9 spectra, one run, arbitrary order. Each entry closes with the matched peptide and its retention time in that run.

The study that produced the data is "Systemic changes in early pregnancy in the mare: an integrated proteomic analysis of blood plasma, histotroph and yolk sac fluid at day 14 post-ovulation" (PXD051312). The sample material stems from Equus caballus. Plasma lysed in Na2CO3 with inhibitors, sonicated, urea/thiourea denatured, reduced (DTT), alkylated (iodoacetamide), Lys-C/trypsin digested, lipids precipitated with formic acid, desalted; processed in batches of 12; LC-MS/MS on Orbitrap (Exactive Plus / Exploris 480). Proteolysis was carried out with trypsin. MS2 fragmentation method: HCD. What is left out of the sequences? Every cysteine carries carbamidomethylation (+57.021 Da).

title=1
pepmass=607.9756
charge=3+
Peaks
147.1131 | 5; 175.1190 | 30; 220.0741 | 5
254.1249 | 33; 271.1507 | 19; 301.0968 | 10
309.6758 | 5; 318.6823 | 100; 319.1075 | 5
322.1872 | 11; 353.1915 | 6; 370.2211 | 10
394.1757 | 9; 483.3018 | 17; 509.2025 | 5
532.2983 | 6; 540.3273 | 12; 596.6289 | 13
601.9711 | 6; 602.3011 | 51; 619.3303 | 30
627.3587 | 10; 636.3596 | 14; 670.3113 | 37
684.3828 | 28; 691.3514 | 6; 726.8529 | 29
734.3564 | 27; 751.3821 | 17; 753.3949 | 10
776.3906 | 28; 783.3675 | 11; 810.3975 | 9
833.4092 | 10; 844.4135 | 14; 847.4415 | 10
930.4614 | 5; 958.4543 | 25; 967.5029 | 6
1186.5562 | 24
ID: NRVIGSGCNLDSARFR
Chance of being right: 99%
Interpreted peaks: 175.12 [y1], 254.12 [b2-NH3], 271.15 [b2], 309.68 [y5-H2O 2+], 318.68 [y5 2+], 322.19 [y2], 353.19 [b3-NH3], 370.22 [b3], 483.30 [b4], 532.30 [y4-NH3], 540.33 [b5], 601.97 [parent-H2O 3+], 602.30 [parent-NH3 3+], 619.33 [y5-NH3], 627.36 [b6], 636.36 [y5], 670.31 [y12 2+], 684.38 [b7], 726.85 [y13 2+], 734.36 [y6-NH3], 751.38 [y6], 776.39 [y14 2+], 844.41 [b8], 847.44 [y7-NH3], 930.46 [a9], 958.45 [b9], 1186.56 [b11]
Retention time: 41.6 min

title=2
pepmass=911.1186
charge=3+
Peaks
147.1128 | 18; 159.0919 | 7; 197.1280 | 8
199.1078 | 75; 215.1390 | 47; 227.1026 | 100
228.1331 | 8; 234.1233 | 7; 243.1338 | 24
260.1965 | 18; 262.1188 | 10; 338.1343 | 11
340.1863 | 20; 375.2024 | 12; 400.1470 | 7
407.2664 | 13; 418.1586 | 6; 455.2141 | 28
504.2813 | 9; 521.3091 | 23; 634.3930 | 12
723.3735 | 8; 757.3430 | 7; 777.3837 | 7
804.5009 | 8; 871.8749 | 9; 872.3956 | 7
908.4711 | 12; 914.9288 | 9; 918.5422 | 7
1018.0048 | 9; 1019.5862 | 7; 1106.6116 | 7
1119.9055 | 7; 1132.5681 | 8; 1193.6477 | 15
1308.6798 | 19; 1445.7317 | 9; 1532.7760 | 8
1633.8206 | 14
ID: IEPELDGSSAVTSHDSSTNGLINFIK
Chance of being right: 99%
Interpreted peaks: 147.11 [y1], 199.11 [EP-CO internal], 215.14 [a2], 227.10 [EP internal], 228.13 [IN internal], 234.12 [NF-CO internal], 243.13 [b2], 260.20 [y2], 262.12 [NF internal], 340.19 [b3], 375.20 [INF internal], 407.27 [y3], 455.21 [PELD internal], 504.28 [y4-NH3], 521.31 [y4], 634.39 [y5], 723.37 [y13 2+], 804.50 [y7], 918.54 [y8], 1018.00 [y20 2+], 1019.59 [y9], 1106.61 [y10], 1193.65 [y11], 1308.68 [y12], 1445.73 [y13], 1532.78 [y14], 1633.82 [y15]
Retention time: 85.0 min

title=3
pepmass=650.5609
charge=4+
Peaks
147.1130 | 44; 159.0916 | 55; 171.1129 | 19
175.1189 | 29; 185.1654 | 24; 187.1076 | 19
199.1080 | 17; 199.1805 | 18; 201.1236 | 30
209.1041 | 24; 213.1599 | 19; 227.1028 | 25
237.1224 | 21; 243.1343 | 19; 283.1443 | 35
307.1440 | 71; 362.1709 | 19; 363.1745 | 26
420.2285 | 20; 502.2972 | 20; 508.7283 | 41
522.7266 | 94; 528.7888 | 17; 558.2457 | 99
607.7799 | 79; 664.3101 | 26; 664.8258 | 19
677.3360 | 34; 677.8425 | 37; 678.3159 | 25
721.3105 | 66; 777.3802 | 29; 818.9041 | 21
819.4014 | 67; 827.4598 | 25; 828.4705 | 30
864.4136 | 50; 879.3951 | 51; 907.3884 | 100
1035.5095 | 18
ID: RCEAFGWHAVIVDGHSVEELCK
Chance of being right: 99%
Interpreted peaks: 147.11 [y1], 159.09 [immonium W], 171.11 [AV internal], 185.17 [VI-CO internal], 187.11 [SV internal], 209.10 [HA internal], 213.16 [VI internal], 243.13 [EL internal], 307.14 [y2], 420.23 [y3], 522.73 [b8 2+], 558.25 [b9 2+], 607.78 [b10 2+], 678.32 [y5], 721.31 [b6], 777.38 [y6], 864.41 [y7], 879.40 [a7], 907.39 [b7]
Retention time: 67.3 min

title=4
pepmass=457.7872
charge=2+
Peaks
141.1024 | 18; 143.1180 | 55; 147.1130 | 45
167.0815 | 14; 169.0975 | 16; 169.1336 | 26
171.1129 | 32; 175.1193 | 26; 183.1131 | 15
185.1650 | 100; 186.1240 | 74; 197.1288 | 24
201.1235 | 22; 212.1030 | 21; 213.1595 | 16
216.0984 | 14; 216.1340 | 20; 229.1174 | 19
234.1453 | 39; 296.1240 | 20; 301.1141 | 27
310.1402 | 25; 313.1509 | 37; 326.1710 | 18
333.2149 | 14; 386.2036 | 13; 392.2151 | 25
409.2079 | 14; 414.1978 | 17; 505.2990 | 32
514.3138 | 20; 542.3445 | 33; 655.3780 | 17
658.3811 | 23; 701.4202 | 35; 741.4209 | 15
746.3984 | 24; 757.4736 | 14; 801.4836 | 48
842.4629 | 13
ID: LGENLKIK
Chance of being right: 98%
Interpreted peaks: 143.12 [a2], 147.11 [y1], 171.11 [b2], 386.20 [a4], 414.20 [b4], 655.38 [b6], 801.48 [y7]
Retention time: 33.1 min

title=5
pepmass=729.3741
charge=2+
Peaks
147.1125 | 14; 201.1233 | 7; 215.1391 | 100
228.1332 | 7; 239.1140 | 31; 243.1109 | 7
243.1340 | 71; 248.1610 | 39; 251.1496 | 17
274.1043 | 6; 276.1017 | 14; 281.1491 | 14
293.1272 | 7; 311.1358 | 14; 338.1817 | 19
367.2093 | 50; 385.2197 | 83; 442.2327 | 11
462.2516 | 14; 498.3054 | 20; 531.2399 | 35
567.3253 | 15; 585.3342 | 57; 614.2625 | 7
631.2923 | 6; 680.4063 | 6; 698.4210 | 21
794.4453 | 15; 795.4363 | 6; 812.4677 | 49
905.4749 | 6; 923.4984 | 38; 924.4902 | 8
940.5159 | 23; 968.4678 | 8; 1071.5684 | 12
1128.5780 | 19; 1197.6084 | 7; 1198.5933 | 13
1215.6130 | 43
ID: LESGMQNLSIHTK
Chance of being right: 99%
Interpreted peaks: 147.11 [y1], 201.12 [LS internal], 215.14 [a2], 228.13 [NL internal], 239.11 [HT internal], 243.11 [QN internal], 243.13 [b2], 248.16 [y2], 251.15 [IH internal], 274.10 [ESG internal], 276.10 [SGM internal], 338.18 [SIH internal], 367.21 [y3-H2O], 385.22 [y3], 462.25 [y8-NH3 2+], 498.31 [y4], 567.33 [y5-H2O], 585.33 [y5], 680.41 [y6-H2O], 698.42 [y6], 794.45 [y7-H2O], 795.44 [y7-NH3], 812.47 [y7], 923.50 [y8-NH3], 940.52 [y8], 1071.57 [y9], 1128.58 [y10], 1197.61 [y11-H2O], 1198.59 [y11-NH3], 1215.61 [y11]
Retention time: 43.0 min

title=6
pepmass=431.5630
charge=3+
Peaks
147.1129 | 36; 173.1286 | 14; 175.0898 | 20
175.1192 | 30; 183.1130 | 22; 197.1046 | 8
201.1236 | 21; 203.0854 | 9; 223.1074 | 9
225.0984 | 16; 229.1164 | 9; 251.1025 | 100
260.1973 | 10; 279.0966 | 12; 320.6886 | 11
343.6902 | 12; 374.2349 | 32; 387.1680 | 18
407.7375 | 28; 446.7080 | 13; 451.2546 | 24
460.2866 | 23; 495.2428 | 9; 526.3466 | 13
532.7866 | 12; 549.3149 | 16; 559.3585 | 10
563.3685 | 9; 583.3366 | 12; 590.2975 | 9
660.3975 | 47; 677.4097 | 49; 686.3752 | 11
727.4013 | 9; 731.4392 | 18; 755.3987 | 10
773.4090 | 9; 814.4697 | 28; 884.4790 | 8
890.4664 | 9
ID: IDYSHNRFLK
Chance of being right: 99%
Interpreted peaks: 147.11 [y1], 201.12 [a2], 229.12 [b2], 260.20 [y2], 407.74 [y6 2+], 451.25 [y7 2+], 495.24 [SHNR internal], 532.79 [y8 2+], 563.37 [y4], 590.30 [y9 2+], 677.41 [y5], 814.47 [y6], 884.48 [y7-NH3]
Retention time: 37.7 min

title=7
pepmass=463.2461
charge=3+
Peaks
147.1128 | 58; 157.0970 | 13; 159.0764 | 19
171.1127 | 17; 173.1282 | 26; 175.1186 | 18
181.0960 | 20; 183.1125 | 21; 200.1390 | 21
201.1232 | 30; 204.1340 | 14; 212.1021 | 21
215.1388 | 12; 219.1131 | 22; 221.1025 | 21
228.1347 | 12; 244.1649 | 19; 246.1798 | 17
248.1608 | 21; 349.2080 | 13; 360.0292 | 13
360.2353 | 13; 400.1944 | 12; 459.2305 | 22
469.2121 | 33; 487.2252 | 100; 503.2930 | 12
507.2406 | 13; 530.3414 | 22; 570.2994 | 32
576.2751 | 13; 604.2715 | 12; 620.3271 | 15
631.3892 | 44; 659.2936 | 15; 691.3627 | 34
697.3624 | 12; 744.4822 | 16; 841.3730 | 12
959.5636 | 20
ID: DRQSPINIDTTK
Chance of being right: 99%
Interpreted peaks: 147.11 [y1], 248.16 [y2], 349.21 [y3], 400.19 [b3], 459.23 [a4], 469.21 [b4-H2O], 487.23 [b4], 691.36 [y6], 697.36 [b6]
Retention time: 37.2 min

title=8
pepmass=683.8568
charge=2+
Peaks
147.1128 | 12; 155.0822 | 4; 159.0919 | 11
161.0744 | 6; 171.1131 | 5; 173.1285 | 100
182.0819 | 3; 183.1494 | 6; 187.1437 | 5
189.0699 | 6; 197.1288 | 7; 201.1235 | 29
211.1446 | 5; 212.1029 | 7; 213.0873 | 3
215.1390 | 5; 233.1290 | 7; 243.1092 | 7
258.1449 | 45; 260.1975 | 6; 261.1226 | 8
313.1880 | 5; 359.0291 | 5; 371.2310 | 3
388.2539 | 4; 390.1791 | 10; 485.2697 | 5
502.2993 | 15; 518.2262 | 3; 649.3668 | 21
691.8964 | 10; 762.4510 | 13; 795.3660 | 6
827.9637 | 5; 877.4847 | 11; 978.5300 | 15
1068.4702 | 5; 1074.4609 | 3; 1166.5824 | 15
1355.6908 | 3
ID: SLGMTDIFNQIK
Chance of being right: 99%
Interpreted peaks: 147.11 [y1], 161.07 [GM-CO internal], 171.11 [LG internal], 173.13 [a2], 189.07 [GM internal], 201.12 [b2], 243.11 [NQ internal], 258.14 [b3], 260.20 [y2], 371.23 [y3-NH3], 388.25 [y3], 390.18 [FNQ internal], 485.27 [y4-NH3], 502.30 [y4], 649.37 [y5], 762.45 [y6], 877.48 [y7], 978.53 [y8], 1166.58 [y10]
Retention time: 86.8 min

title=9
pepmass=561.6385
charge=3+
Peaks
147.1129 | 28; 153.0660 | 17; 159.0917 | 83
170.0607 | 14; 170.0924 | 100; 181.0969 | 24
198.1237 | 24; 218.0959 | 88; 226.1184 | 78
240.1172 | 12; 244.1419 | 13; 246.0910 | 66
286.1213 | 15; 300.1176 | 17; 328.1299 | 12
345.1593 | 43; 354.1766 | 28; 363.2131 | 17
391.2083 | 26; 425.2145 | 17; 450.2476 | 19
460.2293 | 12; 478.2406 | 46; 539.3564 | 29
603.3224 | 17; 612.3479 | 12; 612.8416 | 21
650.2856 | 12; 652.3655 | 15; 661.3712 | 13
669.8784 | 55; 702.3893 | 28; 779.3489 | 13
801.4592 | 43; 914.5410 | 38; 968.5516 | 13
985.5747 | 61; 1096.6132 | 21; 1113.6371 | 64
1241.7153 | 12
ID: NMVPQQALVVRNGEK
Chance of being right: 99%
Interpreted peaks: 147.11 [y1], 198.12 [PQ-CO internal], 218.10 [a2], 226.12 [PQ internal], 246.09 [b2], 328.13 [b3-NH3], 345.16 [b3], 354.18 [PQQ internal], 425.21 [PQQA internal], 603.32 [y5], 612.35 [y11-H2O 2+], 612.84 [y11-NH3 2+], 661.37 [y12-NH3 2+], 669.88 [y12 2+], 702.39 [y6], 801.46 [y7], 914.54 [y8], 968.55 [y9-NH3], 985.57 [y9], 1096.61 [y10-NH3], 1113.64 [y10]
Retention time: 45.5 min